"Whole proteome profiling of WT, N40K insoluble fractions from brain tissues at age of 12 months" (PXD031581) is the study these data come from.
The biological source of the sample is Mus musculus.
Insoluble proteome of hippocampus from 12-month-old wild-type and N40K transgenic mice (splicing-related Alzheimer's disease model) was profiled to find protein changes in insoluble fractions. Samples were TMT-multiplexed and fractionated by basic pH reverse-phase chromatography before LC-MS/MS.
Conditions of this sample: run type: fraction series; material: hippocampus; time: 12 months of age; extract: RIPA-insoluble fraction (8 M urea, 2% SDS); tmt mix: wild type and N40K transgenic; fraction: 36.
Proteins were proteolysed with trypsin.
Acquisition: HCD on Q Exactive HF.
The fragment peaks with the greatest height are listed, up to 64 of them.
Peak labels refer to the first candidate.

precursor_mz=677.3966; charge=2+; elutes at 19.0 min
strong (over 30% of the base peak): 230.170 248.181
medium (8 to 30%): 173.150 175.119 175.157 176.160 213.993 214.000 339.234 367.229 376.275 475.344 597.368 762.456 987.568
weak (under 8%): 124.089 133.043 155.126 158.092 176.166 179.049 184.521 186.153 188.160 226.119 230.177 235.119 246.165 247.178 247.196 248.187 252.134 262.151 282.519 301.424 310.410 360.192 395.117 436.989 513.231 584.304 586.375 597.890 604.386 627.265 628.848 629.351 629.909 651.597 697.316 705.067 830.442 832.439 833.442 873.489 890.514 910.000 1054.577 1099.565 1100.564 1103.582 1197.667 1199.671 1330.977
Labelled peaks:
230.170	tag ion
987.568	y7
367.229	b1
339.234	a1
376.275	y1
475.344	y2
762.456	y5
513.231	internal-PQGTE
604.386	y3
586.375	y3-H2O
890.514	y6
873.489	y6-NH3
Call: (+229.16)-HPQGTEVK(+229.16)
Est. probability: 0.99
Modifications: a TMT 6/10/11-plex tag on the N-terminus and a TMT 6/10/11-plex tag on K8
Elemental formula: C54[13C]8H102N14[15N]2O17
Error: -2.3 ppm
Explained intensity: 49%
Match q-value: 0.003
Protein: Protein archease (Zbtb8os, Q505B7)
Order not fixed by the main ion series: G4-T5